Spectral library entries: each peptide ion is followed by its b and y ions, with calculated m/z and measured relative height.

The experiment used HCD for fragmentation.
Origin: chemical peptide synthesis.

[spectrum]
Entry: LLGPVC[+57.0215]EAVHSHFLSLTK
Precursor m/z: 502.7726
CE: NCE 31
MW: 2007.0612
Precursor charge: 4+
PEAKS
[147.113] 12 <y1>
[227.175] 25 <b2>
[248.160] 19 <y2>
[284.197] 4 <b3>
[361.245] 4 <y3>
[423.248] 4 <y7++>
[448.277] 13 <y4>
[466.764] 8 <y8++>
[510.257] 4 <y13+++>
[535.293] 17 <y9++>
[543.280] 4 <y14+++>
[561.361] 12 <y5>
[575.631] 49 <y15+++>
[584.827] 9 <y10++>
[594.638] 30 <y16+++>
[620.346] 16 <y11++>
[684.867] 22 <y12++>
[708.429] 10 <y6>
[764.882] 100 <y13++>
[814.417] 38 <y14++>
[845.488] 9 <y7>
[862.943] 7 <y15++>
[891.454] 8 <y16++>
[932.520] 19 <y8>
[1069.579] 12 <y9>
[1168.647] 4 <y10>
[1239.684] 3 <y11>

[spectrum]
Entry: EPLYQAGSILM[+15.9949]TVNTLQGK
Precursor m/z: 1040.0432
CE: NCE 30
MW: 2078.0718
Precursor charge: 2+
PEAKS
[147.113] 5 <y1>
[204.134] 52 <y2>
[227.103] 16 <b2>
[332.193] 66 <y3>
[340.187] 27 <b3>
[445.277] 41 <y4>
[503.250] 35 <b4>
[546.325] 38 <y5>
[631.309] 28 <b5>
[660.367] 100 <y6>
[702.346] 30 <b6>
[759.436] 30 <y7>
[846.399] 10 <b8>
[860.484] 48 <y8>
[959.483] 9 <b9>
[1007.519] 38 <y9>
[1120.603] 60 <y10>
[1233.687] 22 <y11>
[1320.719] 22 <y12>
[1377.741] 64 <y13>
[1448.778] 57 <y14>
[1576.836] 17 <y15>

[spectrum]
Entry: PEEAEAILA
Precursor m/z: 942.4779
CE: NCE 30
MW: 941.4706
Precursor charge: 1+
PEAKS
[203.139] 1 <y2>
[227.103] 24 <b2>
[356.145] 50 <b3>
[427.182] 43 <b4>
[556.225] 36 <b5>
[627.262] 100 <b6>
[740.346] 29 <b7>
[853.430] 5 <b8>

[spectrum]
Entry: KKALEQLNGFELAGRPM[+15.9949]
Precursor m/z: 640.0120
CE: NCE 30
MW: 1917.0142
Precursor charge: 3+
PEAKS
[129.102] 48 <b2++>
[166.053] 65 <y1>
[257.197] 5 <b2>
[263.106] 18 <y2>
[274.136] 3 <y5++>
[330.679] 6 <y6++>
[406.255] 4 <b7++>
[419.207] 3 <y3>
[441.318] 4 <b4>
[463.277] 3 <b8++>
[476.229] 70 <y4>
[491.788] 8 <b9++>
[547.266] 100 <y5>
[565.322] 12 <b10++>
[570.361] 6 <b5>
[629.843] 28 <b11++>
[660.350] 64 <y6>
[686.385] 12 <b12++>
[698.420] 13 <b6>
[750.414] 12 <b14++>
[789.392] 48 <y7>
[811.504] 10 <b7>
[828.465] 3 <b15++>
[895.467] 7 <y16++>
[925.547] 5 <b8>
[936.461] 6 <y8>
[982.568] 11 <b9>
[993.482] 11 <y9>
[1107.525] 6 <y10>
[1129.636] 5 <b10>
[1258.679] 7 <b11>

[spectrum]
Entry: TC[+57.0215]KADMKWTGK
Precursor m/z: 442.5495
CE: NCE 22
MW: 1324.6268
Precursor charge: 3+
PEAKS
[147.113] 2 <y1>
[204.134] 2 <y2>
[262.086] 6 <b2>
[305.182] 2 <y3>
[310.182] 2 <y5++>
[375.702] 100 <y6++>
[418.194] 5 <b7++>
[468.734] 4 <y8++>
[491.261] 15 <y4>
[511.233] 1 <b8++>
[532.781] 20 <y9++>
[576.245] 45 <b5>
[590.268] 4 <b10++>
[612.797] 9 <y10++>
[619.356] 5 <y5>
[707.285] 2 <b6>

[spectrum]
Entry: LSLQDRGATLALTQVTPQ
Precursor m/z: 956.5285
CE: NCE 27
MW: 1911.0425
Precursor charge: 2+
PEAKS
[147.076] 7 <y1>
[201.123] 2 <b2>
[244.129] 100 <y2>
[345.177] 23 <y3>
[444.245] 1 <y4>
[528.296] 1 <b10++>
[563.814] 6 <b11++>
[572.304] 2 <y5>
[620.356] 4 <b12++>
[670.880] 5 <b13++>
[673.352] 2 <y6>
[734.910] 6 <b14++>
[784.444] 7 <b15++>
[834.968] 10 <b16++>
[841.453] 3 <b8>
[942.500] 3 <b9>
[1055.584] 6 <b10>
[1126.621] 9 <b11>
[1239.706] 11 <b12>
[1340.753] 6 <b13>
[1468.812] 5 <b14>
[1567.880] 13 <b15>
[1668.928] 35 <b16>